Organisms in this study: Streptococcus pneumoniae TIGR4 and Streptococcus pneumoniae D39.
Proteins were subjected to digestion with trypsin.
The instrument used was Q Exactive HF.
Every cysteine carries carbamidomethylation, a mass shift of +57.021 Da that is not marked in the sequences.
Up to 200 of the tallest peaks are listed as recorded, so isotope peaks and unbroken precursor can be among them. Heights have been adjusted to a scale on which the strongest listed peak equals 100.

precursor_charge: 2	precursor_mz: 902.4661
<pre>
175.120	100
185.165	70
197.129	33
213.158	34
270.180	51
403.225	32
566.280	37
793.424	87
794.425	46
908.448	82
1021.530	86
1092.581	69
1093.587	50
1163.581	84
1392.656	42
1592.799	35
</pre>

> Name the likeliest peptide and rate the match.
VLGAANDAALDNLYLDR - 99%

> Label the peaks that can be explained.
y1 at 175.120, y3 at 403.225, y6 at 793.424, y7 at 908.448, y8 at 1021.530, y9 at 1092.581, y12 at 1392.656, b2 at 213.158, b3 at 270.180, a2 at 185.165, y6 iso1 at 794.425, y9 iso1 at 1093.587

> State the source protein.
Zinc metalloprotease ZmpC (zmpC, Q97T80, Streptococcus pneumoniae), residues 1143 to 1159.